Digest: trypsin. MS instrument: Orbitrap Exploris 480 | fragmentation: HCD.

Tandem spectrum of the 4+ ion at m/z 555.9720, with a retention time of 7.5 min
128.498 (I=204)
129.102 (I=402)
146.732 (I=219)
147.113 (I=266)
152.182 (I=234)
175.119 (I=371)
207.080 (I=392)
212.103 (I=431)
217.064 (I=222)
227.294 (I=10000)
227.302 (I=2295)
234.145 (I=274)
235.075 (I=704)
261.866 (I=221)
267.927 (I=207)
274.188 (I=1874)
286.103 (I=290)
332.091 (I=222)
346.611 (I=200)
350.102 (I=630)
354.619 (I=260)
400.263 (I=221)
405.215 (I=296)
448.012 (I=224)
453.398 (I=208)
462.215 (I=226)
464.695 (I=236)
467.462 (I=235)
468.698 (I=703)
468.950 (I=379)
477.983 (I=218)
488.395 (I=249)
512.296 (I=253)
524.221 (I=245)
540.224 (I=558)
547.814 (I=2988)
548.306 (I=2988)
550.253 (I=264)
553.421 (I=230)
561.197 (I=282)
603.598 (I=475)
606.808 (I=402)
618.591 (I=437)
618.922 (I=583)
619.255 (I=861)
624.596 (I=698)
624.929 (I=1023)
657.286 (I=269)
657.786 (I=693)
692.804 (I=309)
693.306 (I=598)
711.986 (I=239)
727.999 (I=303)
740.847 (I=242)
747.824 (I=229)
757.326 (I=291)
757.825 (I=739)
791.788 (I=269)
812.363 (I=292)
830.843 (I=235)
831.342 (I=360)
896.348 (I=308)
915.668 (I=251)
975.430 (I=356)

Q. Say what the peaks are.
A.
m/z 175.119: y1
m/z 274.188: y2
m/z 812.363: y7
m/z 975.430: y8
m/z 657.286: y11 2+
m/z 692.804: y12 2+
m/z 757.326: y13 2+
m/z 830.843: y14 2+
m/z 624.596: y16 3+
m/z 468.698: y16 4+
m/z 235.075: b2
m/z 350.102: b3
m/z 561.197: b5
m/z 217.064: b2-H2O
m/z 286.103: b3-CH4SO
m/z 332.091: b3-H2O
m/z 207.080: a2
m/z 468.950: y16 4+ isotope
m/z 624.929: y16 3+ isotope
m/z 831.342: y14 2+ isotope

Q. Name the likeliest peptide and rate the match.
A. M[Oxidation]SDPNM[Oxidation]EANSHYGHNDDVR [0.99]